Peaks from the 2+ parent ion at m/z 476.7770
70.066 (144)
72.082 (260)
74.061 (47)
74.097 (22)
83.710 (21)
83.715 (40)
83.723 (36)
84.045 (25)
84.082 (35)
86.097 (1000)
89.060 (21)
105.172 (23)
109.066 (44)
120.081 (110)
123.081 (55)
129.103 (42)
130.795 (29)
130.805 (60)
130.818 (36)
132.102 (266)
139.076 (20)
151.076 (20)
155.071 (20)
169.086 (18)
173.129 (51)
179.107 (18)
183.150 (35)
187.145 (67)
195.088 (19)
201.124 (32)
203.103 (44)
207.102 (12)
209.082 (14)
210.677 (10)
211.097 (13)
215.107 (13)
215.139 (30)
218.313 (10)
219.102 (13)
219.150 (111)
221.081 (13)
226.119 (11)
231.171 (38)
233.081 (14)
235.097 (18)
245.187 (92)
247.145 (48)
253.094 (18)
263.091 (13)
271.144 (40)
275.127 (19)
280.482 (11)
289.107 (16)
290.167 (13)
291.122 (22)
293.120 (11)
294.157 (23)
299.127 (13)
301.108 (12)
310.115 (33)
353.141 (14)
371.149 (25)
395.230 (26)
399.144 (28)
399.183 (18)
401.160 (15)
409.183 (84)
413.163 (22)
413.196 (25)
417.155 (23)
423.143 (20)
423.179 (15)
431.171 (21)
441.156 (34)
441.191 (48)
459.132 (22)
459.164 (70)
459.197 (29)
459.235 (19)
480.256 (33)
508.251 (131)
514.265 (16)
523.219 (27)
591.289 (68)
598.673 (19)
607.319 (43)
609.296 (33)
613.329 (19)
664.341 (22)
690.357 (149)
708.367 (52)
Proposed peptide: VGHDVVTLL (99%)
Mods: none
Elemental formula: C43H73N11O13
Calculated monoisotopic mass: 951.5389 Da
Cleavages seen: 6 of 8
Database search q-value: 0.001
Organism: Homo sapiens
Neutral mass: 951.539 Da
Order taken from the database: V1-H3
Peaks accounted for:
y1 +L 132.102
y2 +L 245.187
b3 +VGH 294.157
b4 +D 409.183
b5 +V 508.251
b6 +V 607.319
b7 +T 708.367
b7-H2O 690.357
a2 129.103
a5 480.256
internal VT-CO 173.129
internal TL-CO 187.145
internal GH 195.088
internal VT 201.124
internal TL 215.139
internal HD 253.094
internal GHD 310.115
imm. V 72.082
imm. T 74.061
imm. L/I 86.097

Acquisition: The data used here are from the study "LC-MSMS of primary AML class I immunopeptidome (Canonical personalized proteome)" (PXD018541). The biological material was derived from Homo sapiens. The workflow contained no protease digestion step. Spectrometer: Q Exactive HF.